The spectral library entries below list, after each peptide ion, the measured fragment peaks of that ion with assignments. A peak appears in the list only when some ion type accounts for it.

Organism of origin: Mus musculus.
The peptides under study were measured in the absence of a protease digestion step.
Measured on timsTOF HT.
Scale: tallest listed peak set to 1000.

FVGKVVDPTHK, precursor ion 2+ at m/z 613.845
> 219.145(64) = a2
> 284.171(54) = y2
> 453.758(44) = y8-NH3++
> 462.273(83) = y8++
> 464.257(71) = y4-H2O
> 481.768(75) = y9-H2O++
> 482.274(1000) = y4
> 490.780(277) = y9++
> 503.337(33) = a5
> 531.330(133) = b5
> 540.318(202) = y10++
> 540.790(45) = b10++
> 597.298(188) = y5
> 604.847(49) = precursor-H2O++
> 605.340(55) = precursor-NH3++
> 630.401(37) = b6
> 678.362(41) = y6-H2O
> 696.373(358) = y6
> 745.425(327) = b7
> 777.433(39) = y7-H2O
> 795.440(386) = y7
> 980.562(50) = y9
Posterior probability: 0.90

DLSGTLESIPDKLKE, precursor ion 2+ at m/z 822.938
> 201.121(199) = a2
> 276.156(104) = y2
> 456.210(411) = b5-H2O
> 587.306(96) = b6
> 632.355(113) = y5
> 665.367(148) = y12++
> 698.332(234) = b7-H2O
> 708.887(160) = y13++
> 729.412(1000) = y6
> 740.400(103) = b14-H2O++
> 749.416(84) = b14++
> 765.425(91) = y14++
> 803.373(130) = b8
> 813.928(111) = precursor-H2O++
> 814.434(337) = precursor-NH3++
> 898.449(145) = b9-H2O
> 916.455(88) = b9
> 929.519(93) = y8
> 1058.562(148) = y9
> 1171.678(89) = y10
Posterior probability: 0.99

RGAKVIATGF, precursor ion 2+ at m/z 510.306
> 223.103(183) = y2
> 299.207(96) = int(AKV)
> 324.153(125) = y3
> 348.730(88) = b7++
> 390.250(491) = b8-H2O++
> 395.187(96) = y4
> 413.264(338) = b4
> 427.763(146) = b9++
> 484.338(95) = a5
> 501.306(89) = precursor-H2O++
> 512.334(916) = b5
> 597.417(284) = a6
> 625.416(1000) = b6
> 668.459(666) = a7
> 696.451(911) = b7
> 797.504(302) = b8
> 854.509(87) = b9
Posterior probability: 0.99

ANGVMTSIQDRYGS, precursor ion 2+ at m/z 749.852
> 186.085(67) = b2
> 225.098(99) = b3-H2O
> 243.106(408) = b3
> 271.140(80) = int(NGV)
> 314.182(383) = a4
> 324.166(172) = b4-H2O
> 325.148(362) = b4-NH3
> 342.177(297) = b4
> 402.182(111) = int(NGVM)
> 445.224(135) = a5
> 455.206(135) = b5-H2O
> 456.193(185) = b5-NH3
> 473.221(112) = b5
> 482.235(250) = y4
> 504.747(78) = y9-H2O++
> 556.260(104) = b6-H2O
> 570.268(67) = y10-H2O++
> 574.262(236) = b6
> 587.298(75) = b11++
> 597.264(677) = y5
> 628.798(91) = y11++
> 643.285(65) = b7-H2O
> 657.312(73) = y12++
> 659.811(116) = b12-H2O++
> 661.303(143) = b7
> 697.332(63) = b13++
> 714.347(163) = y13++
> 725.322(1000) = y6
> 740.849(277) = precursor-H2O++
> 741.350(452) = precursor-NH3++
> 756.369(75) = b8-H2O
> 838.402(155) = y7
> 925.440(616) = y8
> 1026.484(753) = y9
> 1157.519(880) = y10
Posterior probability: 0.99

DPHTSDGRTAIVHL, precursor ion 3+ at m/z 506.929
> 251.152(77) = y2-H2O
> 269.159(341) = y2
> 332.136(61) = b3-H2O
> 350.141(67) = b3
> 433.764(443) = y8++
> 436.233(936) = y12+++
> 441.171(135) = int(HTSD)
> 468.585(1000) = y13+++
> 484.221(61) = b9++
> 491.272(77) = y9++
> 501.246(65) = precursor-NH3+++
> 538.230(77) = b5
> 552.355(85) = y5
> 576.278(161) = b11++
> 585.319(449) = y11++
> 645.340(89) = y12-NH3++
> 653.850(280) = y12++
Posterior probability: 0.99